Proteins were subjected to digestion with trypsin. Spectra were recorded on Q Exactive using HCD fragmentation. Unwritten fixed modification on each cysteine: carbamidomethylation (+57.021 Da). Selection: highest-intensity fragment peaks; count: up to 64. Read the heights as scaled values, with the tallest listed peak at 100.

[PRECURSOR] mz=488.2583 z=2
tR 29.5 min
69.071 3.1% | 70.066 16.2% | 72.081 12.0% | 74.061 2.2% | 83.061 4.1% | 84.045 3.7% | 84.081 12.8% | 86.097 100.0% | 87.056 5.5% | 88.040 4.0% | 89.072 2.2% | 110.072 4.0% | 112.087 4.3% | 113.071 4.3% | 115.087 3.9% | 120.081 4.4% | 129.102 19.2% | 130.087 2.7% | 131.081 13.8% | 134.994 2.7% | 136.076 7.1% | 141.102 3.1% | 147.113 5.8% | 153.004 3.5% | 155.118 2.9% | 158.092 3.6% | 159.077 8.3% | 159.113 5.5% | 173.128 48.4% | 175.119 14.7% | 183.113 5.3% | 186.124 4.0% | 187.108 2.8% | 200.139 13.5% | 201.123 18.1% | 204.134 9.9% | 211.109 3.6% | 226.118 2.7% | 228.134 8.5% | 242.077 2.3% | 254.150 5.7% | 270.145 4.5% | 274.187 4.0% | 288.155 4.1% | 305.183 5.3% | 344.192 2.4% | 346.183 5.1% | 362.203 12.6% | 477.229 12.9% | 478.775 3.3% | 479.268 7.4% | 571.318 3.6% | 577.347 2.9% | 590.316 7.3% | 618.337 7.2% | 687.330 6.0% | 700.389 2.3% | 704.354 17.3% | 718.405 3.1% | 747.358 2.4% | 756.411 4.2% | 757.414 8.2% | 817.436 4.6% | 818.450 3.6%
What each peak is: 74.061: T immonium; 84.081: K-NH3 immonium; 86.097: L/I immonium; 87.056: N immonium; 88.040: D immonium; 129.102: y1-H2O; 130.087: y1-NH3; 131.081: a2; 147.113: y1; 159.077: b2; 173.128: int(SI-CO); 183.113: int(SI-H2O); 186.124: y2-H2O; 187.108: y2-NH3; 200.139: int(IN-CO); 201.123: int(SI); 204.134: y2; 228.134: int(IN); 254.150: b3-H2O; 288.155: y3-NH3; 305.183: y3; 344.192: y4-H2O; 362.203: y4; 477.229: y5; 590.316: y6; 687.330: y7-NH3; 704.354: y7; 817.436: y8
Best hit: ASINLDGTGK
Match probability: 99%
PTMs: none
Chemical formula: C40H70N12O16
Monoisotopic mass: 974.5033 Da
Precursor error: -1.3 ppm
Matched intensity: 67%
Bonds covered: 8 of 9